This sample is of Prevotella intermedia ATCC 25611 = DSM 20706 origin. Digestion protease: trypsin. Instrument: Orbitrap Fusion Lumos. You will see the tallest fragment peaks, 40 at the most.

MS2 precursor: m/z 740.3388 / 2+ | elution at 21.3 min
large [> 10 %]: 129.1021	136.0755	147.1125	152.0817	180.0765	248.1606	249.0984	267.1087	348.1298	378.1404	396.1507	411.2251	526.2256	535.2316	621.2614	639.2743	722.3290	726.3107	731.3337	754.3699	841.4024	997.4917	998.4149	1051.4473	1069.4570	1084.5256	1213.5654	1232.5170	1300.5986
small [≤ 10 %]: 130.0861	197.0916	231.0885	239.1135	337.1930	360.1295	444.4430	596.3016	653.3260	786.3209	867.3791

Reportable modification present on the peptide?
The answer is yes: acetylation on the N-terminus.

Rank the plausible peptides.
#1 [+42.0106]-HSESGVSTGNAYTK	0.85

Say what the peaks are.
{"a1": 152.0817, "prec-H2O^2": 731.3337, "y2": 248.1606, "y12": 1213.5654, "y13": 1300.5986, "y1": 147.1125, "y8": 841.4024, "b11": 1069.4570, "Y immonium": 136.0755, "y1-H2O": 129.1021, "b11^2": 535.2316, "b2-H2O": 249.0984, "b2": 267.1087, "b6": 639.2743, "b1": 180.0765, "b10": 998.4149, "y3": 411.2251, "y11": 1084.5256, "y7": 754.3699, "b3": 396.1507, "b12": 1232.5170, "b11-H2O^2": 526.2256, "b11-H2O": 1051.4473, "b3-H2O": 378.1404, "b7": 726.3107, "b6-H2O": 621.2614, "y10": 997.4917, "y5": 596.3016, "y6": 653.3260, "y1-NH3": 130.0861, "a2": 239.1135}

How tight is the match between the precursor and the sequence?
The calculated value is m/z 740.3392, and the resulting error is -0.5 ppm.

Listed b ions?
b1, b2, b3, b6, b7, b10, b11 and b12.

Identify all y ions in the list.
y1, y2, y3, y5, y6, y7, y8, y10, y11, y12 and y13.

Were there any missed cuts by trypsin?
No missed cleavages.